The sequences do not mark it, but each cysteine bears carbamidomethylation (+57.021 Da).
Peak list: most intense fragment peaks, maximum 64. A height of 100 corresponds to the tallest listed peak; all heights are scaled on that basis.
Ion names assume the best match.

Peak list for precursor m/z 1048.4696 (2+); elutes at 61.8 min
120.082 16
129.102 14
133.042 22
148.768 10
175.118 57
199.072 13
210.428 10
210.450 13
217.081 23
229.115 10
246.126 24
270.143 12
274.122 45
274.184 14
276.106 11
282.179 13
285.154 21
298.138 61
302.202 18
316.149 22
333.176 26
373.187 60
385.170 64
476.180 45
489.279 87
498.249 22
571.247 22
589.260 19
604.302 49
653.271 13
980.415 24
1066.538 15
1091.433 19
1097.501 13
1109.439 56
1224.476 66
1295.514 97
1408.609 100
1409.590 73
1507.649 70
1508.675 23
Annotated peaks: y1 175.118, y2 274.184, y4 489.279, y5 604.302, y8 980.415, y9 1109.439, y10 1224.476, y11 1295.514, y12 1408.609, y13 1507.649, b2 217.081, b3 316.149, b4 476.180, b5 589.260, y9-H2O 1091.433, b2-H2O 199.072, b3-H2O 298.138, b5-H2O 571.247, int(CI-CO) 246.126, int(CI) 274.122, int(VCI) 373.187, C(cam) immonium 133.042
Putative peptide: DTVCIVLADETCDDTNVR, 99%
PTMs: only the fixed ones | Formula: C83H138N24O35S2 | Error: +2.3 ppm | Share of listed intensity explained: 71% | Bond coverage: 13 of 17 | From protein: Cell division cycle protein 48 (hCdc48, B5Y3R0) | Protein positions: 64-81 | Order taken from the database: D1-T2, T11-D13, T15-N16

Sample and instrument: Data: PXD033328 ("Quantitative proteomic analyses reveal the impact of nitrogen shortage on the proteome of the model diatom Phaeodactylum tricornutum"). Biological source: Phaeodactylum tricornutum. Experimental condition: strain: Pt1 CCMP2561; material: cells; time: 7 days. The protease here was trypsin. Mass spectrometer: Q Exactive HF. Fragmentation method: HCD.